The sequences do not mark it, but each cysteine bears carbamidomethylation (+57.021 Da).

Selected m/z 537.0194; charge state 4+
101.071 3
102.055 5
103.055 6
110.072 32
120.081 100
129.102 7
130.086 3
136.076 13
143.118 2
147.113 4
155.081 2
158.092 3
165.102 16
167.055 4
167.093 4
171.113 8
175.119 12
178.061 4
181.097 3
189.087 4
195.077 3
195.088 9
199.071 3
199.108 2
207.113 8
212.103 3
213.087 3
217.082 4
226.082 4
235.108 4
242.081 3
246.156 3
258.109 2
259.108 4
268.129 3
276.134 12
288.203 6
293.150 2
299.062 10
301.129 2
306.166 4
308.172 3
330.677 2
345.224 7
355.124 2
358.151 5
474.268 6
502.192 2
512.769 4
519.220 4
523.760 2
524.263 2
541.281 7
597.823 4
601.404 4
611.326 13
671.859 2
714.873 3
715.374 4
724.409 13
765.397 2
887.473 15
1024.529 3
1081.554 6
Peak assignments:
101.071,immonium Q
102.055,immonium E
110.072,immonium H
120.081,immonium F
136.076,immonium Y
143.118,internal LG-CO
158.092,y1-NH3
167.093,internal GH-CO
171.113,internal LG
175.119,y1
181.097,internal PT-H2O
189.087,internal TS
195.088,internal GH
199.108,internal PT
207.113,internal SF-CO
212.103,internal NP
235.108,internal SF
246.156,y2
258.109,internal QE
259.108,b2-NH3
276.134,b2
301.129,internal HY
306.166,y5++
308.172,internal LGH
345.224,y3
358.151,internal GHY
474.268,y4
502.192,b4-NH3
512.769,y8++
519.220,b4
541.281,y9++
597.823,y10++
611.326,y5
714.873,y12++
715.374,y12++ iso1
724.409,y6
765.397,y13++
887.473,y7
1024.529,y8
1081.554,y9
Leading candidate: FQENPTSFLGHYLHEVAR
ID confidence: 99%
Modified residues: none; Formula: C98H141N27O28; Calculated mass: 2144.0439 Da; Share of listed intensity explained: 77%; Bond coverage: 14 of 17; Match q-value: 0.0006; Taxon: Rattus norvegicus; Precursor neutral mass: 2144.048 Da; Termini: one end was not made by the enzyme; Residues the ladder does not order: F1-Q2, E3-N4, S7-F8

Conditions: Sample: Rattus norvegicus. The sample: method: nanoLC-MS/MS, data-dependent acquisition, label-free. Cleaved with trypsin.